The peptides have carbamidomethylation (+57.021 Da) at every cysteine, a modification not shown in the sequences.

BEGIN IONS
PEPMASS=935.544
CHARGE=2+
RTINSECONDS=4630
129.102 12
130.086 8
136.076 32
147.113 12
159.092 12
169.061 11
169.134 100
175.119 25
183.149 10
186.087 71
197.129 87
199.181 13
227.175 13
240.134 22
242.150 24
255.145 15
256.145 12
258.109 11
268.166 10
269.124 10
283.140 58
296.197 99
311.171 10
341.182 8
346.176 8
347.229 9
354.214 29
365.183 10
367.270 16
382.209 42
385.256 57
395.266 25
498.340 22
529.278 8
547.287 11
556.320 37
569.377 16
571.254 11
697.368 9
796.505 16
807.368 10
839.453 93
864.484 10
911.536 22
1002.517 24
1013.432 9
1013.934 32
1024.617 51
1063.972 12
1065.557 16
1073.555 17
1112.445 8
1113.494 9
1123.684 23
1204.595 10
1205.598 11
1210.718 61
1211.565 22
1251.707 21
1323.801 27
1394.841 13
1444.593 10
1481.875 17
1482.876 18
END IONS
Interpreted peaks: 175.12 [y1]; 242.15 [b3]; 385.26 [y3]; 395.27 [int. IALP]; 498.34 [y4]; 529.28 [b6-H2O]; 547.29 [b6]; 569.38 [y5]; 796.51 [y7]; 911.54 [y8]; 1024.62 [y9]; 1123.68 [y10]; 1210.72 [y11]; 1323.80 [y12]; 1394.84 [y13]; 1481.88 [y14]; 1482.88 [y14 iso1]
Proposed sequence: GALFSALSVIDNIALPLR - very high
PTMs: none | Chemical formula: C86H144N22O24 | Calculated monoisotopic mass: 1869.0724 Da | Explained intensity: 28% | Bonds covered: 13 of 17 | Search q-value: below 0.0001 | Source protein: ABC transporter ATP-binding protein (H16_A0133, Q0KFD6) | Species: Cupriavidus necator | Stretches of unproven order: G1-L3, N12-I13, P16-L17

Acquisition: Sample organism: Cupriavidus necator H16. Digestion protease: trypsin. Acquired on Q Exactive HF with HCD.